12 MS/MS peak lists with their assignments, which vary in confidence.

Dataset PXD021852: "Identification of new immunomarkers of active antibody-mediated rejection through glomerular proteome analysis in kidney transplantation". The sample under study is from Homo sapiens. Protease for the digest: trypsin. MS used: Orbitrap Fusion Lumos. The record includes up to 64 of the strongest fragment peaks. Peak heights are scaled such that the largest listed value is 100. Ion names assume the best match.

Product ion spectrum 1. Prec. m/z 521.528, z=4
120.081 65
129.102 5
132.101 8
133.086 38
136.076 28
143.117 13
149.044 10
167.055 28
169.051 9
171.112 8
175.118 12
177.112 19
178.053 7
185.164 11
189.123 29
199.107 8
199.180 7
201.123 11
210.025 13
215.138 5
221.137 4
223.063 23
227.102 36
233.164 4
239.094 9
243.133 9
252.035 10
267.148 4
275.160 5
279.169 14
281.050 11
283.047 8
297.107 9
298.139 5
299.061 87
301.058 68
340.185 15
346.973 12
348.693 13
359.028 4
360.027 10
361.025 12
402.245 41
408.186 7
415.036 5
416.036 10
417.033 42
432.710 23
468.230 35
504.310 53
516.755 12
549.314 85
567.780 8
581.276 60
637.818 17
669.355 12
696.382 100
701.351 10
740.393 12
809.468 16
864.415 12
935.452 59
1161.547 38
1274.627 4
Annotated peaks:
y1 +R: 175.118
y3 +AK[+27.9949]: 402.245
y4 +F: 549.314
y4²⁺: 275.160
y5 +F: 696.382
y5²⁺: 348.693
y6 +L: 809.468
b5: 701.351
b6 +Y: 864.415
b6²⁺: 432.710
b7 +A: 935.452
b7²⁺: 468.230
b8²⁺ +P: 516.755
b9 +E: 1161.547
b9²⁺: 581.276
b10 +L: 1274.627
b10²⁺: 637.818
y5-NH3²⁺: 340.185
int PE-CO: 199.107
int EL-CO: 215.138
int PE: 227.102
int EL: 243.133
int APE: 298.139
imm(F): 120.081
imm(Y): 136.076
First choice: RHPYFYAPELLFFAK[+27.9949]R
Chance of being right: 0.90
Modified residues: formylation on K15; Share of listed intensity explained: 52%; Cleavages seen: 10 of 15

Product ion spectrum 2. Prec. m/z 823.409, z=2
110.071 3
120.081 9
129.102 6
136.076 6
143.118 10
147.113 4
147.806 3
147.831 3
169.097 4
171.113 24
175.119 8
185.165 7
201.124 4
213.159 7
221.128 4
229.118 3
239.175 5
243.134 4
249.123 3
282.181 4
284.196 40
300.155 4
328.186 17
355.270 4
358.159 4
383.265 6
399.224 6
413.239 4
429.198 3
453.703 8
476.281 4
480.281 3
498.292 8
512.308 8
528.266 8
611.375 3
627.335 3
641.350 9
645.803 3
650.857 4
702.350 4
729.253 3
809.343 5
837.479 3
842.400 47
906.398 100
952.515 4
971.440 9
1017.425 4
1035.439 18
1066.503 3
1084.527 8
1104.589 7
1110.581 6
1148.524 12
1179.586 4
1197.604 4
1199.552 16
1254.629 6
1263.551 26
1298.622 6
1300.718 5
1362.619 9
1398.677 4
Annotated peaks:
y1 +R: 175.119
y7: 809.343
y8 +P: 906.398
y8²⁺: 453.703
y9 +E: 1035.439
y10 +L: 1148.524
y11 +D: 1263.551
y12 +V: 1362.619
b2 +AV: 171.113
b3 +L: 284.196
b4 +V: 383.265
b5 +D: 498.292
b6 +L: 611.375
y8-CH4SO: 842.400
y9-CH4SO: 971.440
y9-H2O: 1017.425
y10-CH4SO: 1084.527
y11-CH4SO: 1199.552
y12-CH4SO: 1298.622
b5-H2O: 480.281
a2: 143.118
a4: 355.270
int VL-CO: 185.165
int DL-CO: 201.124
int VL: 213.159
int DL: 229.118
int LE: 243.134
int LVD: 328.186
int DLE: 358.159
First choice: AVLVDLEPGTM[+15.9949]DS[+27.9949]VR
Chance of being right: 0.50
Runners-up: AVLVDLEPGT[+27.9949]M[+15.9949]DSVR - 0.30; AVLVDLEP[+15.9949]GTMDS[+27.9949]VR - 0.05

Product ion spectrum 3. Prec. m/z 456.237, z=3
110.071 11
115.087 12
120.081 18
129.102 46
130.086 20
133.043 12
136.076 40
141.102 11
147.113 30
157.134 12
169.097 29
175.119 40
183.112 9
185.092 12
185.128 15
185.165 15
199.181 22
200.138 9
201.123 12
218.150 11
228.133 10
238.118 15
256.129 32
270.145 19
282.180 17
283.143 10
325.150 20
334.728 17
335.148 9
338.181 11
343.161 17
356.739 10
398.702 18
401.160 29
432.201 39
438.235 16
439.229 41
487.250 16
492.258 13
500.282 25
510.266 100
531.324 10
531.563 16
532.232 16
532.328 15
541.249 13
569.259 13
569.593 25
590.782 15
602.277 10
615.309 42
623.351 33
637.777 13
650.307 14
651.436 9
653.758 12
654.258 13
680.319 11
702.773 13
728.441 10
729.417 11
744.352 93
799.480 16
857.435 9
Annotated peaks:
y1 +R: 175.119
y2 +Y: 338.181
y3 +T: 439.229
y4 +A: 510.266
y5 +I: 623.351
b4: 500.282
b5 +N[+0.9840]: 615.309
b6 +E: 744.352
b7 +I: 857.435
y4-H2O: 492.258
imm(Y): 136.076
First choice: TRLEN[+0.9840]EIATYR
Chance of being right: 0.99
Modified residues: deamidation on N5; Share of listed intensity explained: 34%; Cleavages seen: 7 of 10

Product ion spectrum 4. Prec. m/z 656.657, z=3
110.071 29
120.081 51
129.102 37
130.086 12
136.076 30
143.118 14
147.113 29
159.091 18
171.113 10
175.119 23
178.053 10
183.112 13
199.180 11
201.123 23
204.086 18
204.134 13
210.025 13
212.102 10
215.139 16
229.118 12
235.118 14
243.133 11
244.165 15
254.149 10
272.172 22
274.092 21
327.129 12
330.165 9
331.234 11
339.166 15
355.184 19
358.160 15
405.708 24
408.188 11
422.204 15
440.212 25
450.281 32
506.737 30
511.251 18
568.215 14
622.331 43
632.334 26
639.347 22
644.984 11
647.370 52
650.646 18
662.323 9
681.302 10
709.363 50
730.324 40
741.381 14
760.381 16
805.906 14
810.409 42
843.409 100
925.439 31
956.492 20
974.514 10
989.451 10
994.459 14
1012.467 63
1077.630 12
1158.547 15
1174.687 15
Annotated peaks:
y1 +K: 147.113
y3 +FR: 450.281
y5 +GD: 622.331
y6 +S: 709.363
y6²⁺: 355.184
y7 +T: 810.409
y7²⁺: 405.708
y8 +D: 925.439
y9 +S: 1012.467
y9²⁺: 506.737
y13²⁺: 741.381
y14²⁺ +E: 805.906
b3 +[+27.9949]-TDL: 358.160
b6 +EKD: 730.324
b7 +I: 843.409
b7²⁺: 422.204
b8 +I: 956.492
b10 +SD: 1158.547
y1-H2O: 129.102
y1-NH3: 130.086
y9-H2O: 994.459
a3: 330.165
precursor-H2O³⁺: 650.646
int IS-H2O: 183.112
int IS: 201.123
int LE-CO: 215.139
int DL: 229.118
int LE: 243.133
imm(F): 120.081
First choice: [+27.9949]-TDLEKDIISDTSGDFRK
Chance of being right: 0.65
Runners-up: T[+27.9949]DLEKDIISDTSGDFRK - 0.20

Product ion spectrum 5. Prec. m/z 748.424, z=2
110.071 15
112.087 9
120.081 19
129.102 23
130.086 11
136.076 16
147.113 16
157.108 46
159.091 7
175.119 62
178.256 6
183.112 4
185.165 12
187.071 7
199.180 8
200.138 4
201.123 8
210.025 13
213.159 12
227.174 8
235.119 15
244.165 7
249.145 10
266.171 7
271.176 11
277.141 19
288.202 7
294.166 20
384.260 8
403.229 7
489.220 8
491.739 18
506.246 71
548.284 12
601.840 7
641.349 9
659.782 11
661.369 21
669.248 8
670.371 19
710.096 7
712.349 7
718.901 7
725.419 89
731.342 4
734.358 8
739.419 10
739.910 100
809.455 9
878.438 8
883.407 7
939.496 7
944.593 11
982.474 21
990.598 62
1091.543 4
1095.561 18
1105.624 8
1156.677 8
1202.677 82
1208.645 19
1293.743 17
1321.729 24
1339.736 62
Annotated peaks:
y1 +R: 175.119
y2 +L: 288.202
y8: 990.598
y9 +D: 1105.624
y10 +P: 1202.677
y10²⁺: 601.840
y11 +H: 1339.736
y11²⁺: 670.371
b2 +RH: 294.166
b4 +PD: 506.246
b7 +YS[+27.9949]V: 883.407
b8 +V: 982.474
b8²⁺: 491.739
b9 +L: 1095.561
b9²⁺: 548.284
b10 +L: 1208.645
b11 +L: 1321.729
b11²⁺: 661.369
y1-H2O: 157.108
y2-NH3: 271.176
y3-NH3: 384.260
b2-NH3: 277.141
b4-NH3: 489.220
a2: 266.171
precursor-H2O²⁺: 739.419
precursor-NH3²⁺: 739.910
int VL-CO: 185.165
int LL-CO: 199.180
int VL: 213.159
int LL: 227.174
int HP: 235.119
imm(H): 110.071
imm(R-NH3): 112.087
imm(Y): 136.076
First choice: RHPDYS[+27.9949]VVLLLR
Chance of being right: 0.85
Modified residues: formylation on S6; Share of listed intensity explained: 70%; Cleavages seen: 9 of 11

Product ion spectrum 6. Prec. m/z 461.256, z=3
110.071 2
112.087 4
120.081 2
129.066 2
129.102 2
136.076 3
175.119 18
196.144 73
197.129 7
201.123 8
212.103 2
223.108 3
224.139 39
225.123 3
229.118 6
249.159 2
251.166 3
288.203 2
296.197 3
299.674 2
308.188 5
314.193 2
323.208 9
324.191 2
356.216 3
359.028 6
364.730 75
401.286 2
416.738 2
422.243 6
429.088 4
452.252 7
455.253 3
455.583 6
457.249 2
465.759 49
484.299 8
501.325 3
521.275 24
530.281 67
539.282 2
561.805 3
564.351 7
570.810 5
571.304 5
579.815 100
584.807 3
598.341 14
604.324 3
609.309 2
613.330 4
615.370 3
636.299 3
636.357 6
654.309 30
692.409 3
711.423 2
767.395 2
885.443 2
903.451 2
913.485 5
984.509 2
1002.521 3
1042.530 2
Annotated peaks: nothing assigned
First choice: no peptide assigned

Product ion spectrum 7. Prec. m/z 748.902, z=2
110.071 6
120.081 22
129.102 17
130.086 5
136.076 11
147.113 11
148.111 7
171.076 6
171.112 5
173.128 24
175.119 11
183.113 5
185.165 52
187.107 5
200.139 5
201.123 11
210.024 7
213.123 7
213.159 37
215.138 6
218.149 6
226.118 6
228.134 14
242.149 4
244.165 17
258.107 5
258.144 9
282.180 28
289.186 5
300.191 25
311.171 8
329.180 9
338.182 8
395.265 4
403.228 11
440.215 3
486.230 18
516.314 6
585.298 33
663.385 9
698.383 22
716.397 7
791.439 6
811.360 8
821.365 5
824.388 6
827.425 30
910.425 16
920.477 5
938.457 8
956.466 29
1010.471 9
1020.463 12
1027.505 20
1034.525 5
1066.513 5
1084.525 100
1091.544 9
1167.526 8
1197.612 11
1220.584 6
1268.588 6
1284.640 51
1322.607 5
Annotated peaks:
y1 +K: 147.113
y2 +A: 218.149
y5 +D[-18.0106]GN: 486.230
y6 +V: 585.298
y7 +I: 698.383
y8 +E: 827.425
y9 +E: 956.466
y10 +A: 1027.505
y11 +G: 1084.525
y12 +I: 1197.612
y13 +S: 1284.640
b2 +LV: 213.159
b3 +S: 300.191
y1-H2O: 129.102
y1-NH3: 130.086
y2-H2O: 200.139
y2-NH3: 201.123
y9-H2O: 938.457
y10-NH3: 1010.471
y11-H2O: 1066.513
b3-H2O: 282.180
b4-H2O: 395.265
a2: 185.165
int IG: 171.112
int VS: 187.107
int IGA: 242.149
int GAE: 258.107
int SIG: 258.144
int SIGA: 329.180
First choice: LVSIGAEEIVD[-18.0106]GNAK
Chance of being right: 0.85
Modified residues: dehydration on D11; Share of listed intensity explained: 65%; Cleavages seen: 11 of 14

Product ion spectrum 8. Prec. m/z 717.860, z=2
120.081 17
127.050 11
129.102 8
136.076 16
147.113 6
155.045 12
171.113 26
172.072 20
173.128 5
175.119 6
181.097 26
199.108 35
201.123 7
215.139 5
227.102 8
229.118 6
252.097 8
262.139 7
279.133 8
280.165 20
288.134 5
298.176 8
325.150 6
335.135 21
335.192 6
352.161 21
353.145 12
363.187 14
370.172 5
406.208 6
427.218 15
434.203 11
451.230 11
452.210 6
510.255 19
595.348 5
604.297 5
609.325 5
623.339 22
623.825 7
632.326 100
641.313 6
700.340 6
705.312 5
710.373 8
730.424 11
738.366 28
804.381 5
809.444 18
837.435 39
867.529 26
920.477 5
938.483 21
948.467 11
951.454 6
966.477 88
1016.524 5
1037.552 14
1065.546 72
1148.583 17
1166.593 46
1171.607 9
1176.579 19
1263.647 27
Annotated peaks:
y1 +K: 147.113
y2 +S[+27.9949]: 262.139
y3 +T: 363.187
y4 +F: 510.255
y5 +L: 623.339
y6 +D: 738.366
y7 +V: 837.435
y8 +E: 966.477
y9 +V: 1065.546
y10 +T: 1166.593
y11 +P: 1263.647
y11²⁺: 632.326
b2 +GN: 172.072
b4 +PT: 370.172
y1-H2O: 129.102
y8-H2O: 948.467
y10-H2O: 1148.583
b2-NH3: 155.045
b3-NH3: 252.097
b4-H2O: 352.161
b4-NH3: 353.145
b5-H2O: 451.230
b5-NH3: 452.210
int PT-CO: 171.113
int TV-CO: 173.128
int PT-H2O: 181.097
int PT: 199.108
int TV: 201.123
int VE: 229.118
int PTV-H2O: 280.165
int PTV: 298.176
int PTVE: 427.218
int PTVEVD: 641.313
imm(F): 120.081
First choice: GNPTVEVDLFTS[+27.9949]K
Chance of being right: 0.85
Modified residues: formylation on S12; Share of listed intensity explained: 73%; Cleavages seen: 11 of 12

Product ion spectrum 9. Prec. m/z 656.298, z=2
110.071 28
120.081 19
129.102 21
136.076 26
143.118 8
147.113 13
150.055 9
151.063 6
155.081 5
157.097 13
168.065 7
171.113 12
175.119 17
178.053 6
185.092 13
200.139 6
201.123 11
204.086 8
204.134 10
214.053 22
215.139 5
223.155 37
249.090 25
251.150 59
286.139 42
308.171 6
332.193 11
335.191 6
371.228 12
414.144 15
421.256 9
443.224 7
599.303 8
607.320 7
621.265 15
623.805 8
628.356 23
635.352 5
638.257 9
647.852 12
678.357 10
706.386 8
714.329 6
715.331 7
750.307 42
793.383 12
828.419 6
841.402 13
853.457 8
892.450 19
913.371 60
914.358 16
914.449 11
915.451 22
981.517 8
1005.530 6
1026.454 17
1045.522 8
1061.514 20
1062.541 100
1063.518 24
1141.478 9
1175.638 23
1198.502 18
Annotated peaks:
y1 +R: 175.119
y4 +EEM[+57.0215]: 621.265
y5 +E: 750.307
y6 +Y: 913.371
y7 +L: 1026.454
y8 +D: 1141.478
y9 +G: 1198.502
b2 +LG: 171.113
b3 +D: 286.139
a2: 143.118
imm(Y): 136.076
First choice: LGDLYEEEM[+57.0215]R
Chance of being right: 0.35
Runners-up: LGDLYEE[+57.0215]EMR - 0.20; LGDLYEEE[+57.0215]MR - 0.20

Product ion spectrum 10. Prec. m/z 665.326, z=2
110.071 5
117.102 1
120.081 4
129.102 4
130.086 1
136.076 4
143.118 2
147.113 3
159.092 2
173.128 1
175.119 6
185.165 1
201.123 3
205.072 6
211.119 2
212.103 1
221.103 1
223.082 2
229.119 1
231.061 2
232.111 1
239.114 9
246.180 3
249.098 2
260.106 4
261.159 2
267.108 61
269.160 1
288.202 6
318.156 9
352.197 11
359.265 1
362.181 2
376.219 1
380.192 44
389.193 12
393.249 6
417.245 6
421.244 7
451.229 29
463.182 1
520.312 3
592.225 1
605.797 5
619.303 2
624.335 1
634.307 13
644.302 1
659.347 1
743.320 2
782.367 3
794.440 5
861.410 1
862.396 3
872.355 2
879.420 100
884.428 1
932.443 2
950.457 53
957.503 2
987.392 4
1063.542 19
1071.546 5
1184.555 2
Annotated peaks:
y1 +R: 175.119
y2 +L: 288.202
y3 +E: 417.245
y5 +SD: 619.303
y6 +Y: 782.367
y7 +P: 879.420
y8 +A: 950.457
y9 +L: 1063.542
b2 +[+27.9949]-TH: 267.108
b3 +L: 380.192
b4 +A: 451.229
y7-H2O: 861.410
y7-NH3: 862.396
y8-H2O: 932.443
b2-H2O: 249.098
b3-H2O: 362.181
a2: 239.114
a3: 352.197
int PYSD: 463.182
int PYSDE: 592.225
imm(H): 110.071
imm(Y): 136.076
First choice: [+27.9949]-THLAPYSDELR
Chance of being right: 0.70
Runners-up: T[+27.9949]HLAPYSDELR - 0.15

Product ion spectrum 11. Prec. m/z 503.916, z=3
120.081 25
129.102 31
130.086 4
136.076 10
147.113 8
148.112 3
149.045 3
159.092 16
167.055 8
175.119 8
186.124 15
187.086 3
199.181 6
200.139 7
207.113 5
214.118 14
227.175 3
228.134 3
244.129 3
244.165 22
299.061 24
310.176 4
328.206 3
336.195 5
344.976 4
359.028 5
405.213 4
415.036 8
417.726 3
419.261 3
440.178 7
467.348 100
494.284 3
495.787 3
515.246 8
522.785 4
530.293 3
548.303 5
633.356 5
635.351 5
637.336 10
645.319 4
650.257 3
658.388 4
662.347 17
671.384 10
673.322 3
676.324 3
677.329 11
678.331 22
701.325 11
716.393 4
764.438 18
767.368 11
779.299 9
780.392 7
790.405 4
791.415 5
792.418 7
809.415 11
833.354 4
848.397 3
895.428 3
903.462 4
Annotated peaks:
y1 +K: 147.113
y3 +K[+57.0215]S: 419.261
y4 +E: 548.303
y5 +N: 662.347
y6 +F: 809.415
y6²⁺: 405.213
b2 +KD: 244.129
b5 +AEA: 515.246
b6 +W: 701.325
b7 +F: 848.397
y1-H2O: 129.102
y1-NH3: 130.086
y4-H2O: 530.293
y5-NH3: 645.319
imm(F): 120.081
imm(W): 159.092
First choice: KDAEAWFNEK[+57.0215]SK
Chance of being right: 0.70

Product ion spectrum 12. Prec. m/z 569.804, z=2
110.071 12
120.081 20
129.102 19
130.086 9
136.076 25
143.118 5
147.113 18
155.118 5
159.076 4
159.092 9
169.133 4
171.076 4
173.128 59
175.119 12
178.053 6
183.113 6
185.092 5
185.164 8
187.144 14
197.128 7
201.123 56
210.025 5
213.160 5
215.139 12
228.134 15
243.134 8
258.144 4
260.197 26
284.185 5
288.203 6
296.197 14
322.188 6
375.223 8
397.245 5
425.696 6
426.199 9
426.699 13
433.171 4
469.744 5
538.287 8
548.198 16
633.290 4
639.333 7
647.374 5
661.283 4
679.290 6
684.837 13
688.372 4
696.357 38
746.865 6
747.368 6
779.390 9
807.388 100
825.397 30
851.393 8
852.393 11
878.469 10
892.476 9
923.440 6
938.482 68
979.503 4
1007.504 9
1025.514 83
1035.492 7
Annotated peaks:
y1 +K: 147.113
y2 +L: 260.197
y3 +D: 375.223
y4 +Y: 538.287
y5 +T: 639.333
y6 +G: 696.357
y7 +T[+27.9949]: 825.397
y8 +I: 938.482
y8²⁺: 469.744
y9 +S: 1025.514
b2 +LS: 201.123
y1-H2O: 129.102
y1-NH3: 130.086
y7-H2O: 807.388
y9-H2O: 1007.504
b2-H2O: 183.113
b3-H2O: 296.197
a2: 173.128
int GT: 159.076
int IT[+27.9949]-CO: 215.139
int IT[+27.9949]: 243.134
imm(Y): 136.076
First choice: LSIT[+27.9949]GTYDLK
Chance of being right: 0.90
Modified residues: formylation on T4; Share of listed intensity explained: 65%; Cleavages seen: 9 of 9